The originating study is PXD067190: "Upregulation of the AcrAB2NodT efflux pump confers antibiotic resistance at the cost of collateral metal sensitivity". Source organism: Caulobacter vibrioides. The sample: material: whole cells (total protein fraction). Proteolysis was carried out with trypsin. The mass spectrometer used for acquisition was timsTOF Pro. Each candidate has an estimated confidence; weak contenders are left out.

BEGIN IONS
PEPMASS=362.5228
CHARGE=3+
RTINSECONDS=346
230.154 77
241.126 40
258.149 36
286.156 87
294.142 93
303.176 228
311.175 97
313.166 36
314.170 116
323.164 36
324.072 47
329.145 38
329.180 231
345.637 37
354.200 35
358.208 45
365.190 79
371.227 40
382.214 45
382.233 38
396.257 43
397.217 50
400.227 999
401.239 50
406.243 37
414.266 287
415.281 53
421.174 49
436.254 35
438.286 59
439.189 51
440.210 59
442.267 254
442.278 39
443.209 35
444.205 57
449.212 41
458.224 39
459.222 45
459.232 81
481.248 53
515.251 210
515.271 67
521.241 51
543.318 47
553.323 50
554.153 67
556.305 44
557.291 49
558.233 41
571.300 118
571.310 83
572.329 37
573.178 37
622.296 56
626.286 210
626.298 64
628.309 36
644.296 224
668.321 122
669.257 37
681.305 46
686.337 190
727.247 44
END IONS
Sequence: KEALEDPQR
ID confidence: low, 50%
Other possibilities: KEAIEDPQR (low, 50%)
The sequence fits with Ile and with Leu.
Assignments for the leading candidate: [(303.176, "y2 +QR"), (400.227, "y3 +P"), (515.251, "y4 +D"), (644.296, "y5 +E"), (258.149, "b2 +KE"), (329.180, "b3 +A"), (442.267, "b4 +L"), (571.310, "b5 +E"), (286.156, "b5 2+"), (686.337, "b6 +D"), (626.286, "y5-H2O"), (311.175, "b3-H2O"), (668.321, "b6-H2O"), (230.154, "a2"), (414.266, "a4"), (314.170, "int EAL"), (443.209, "int EALE")]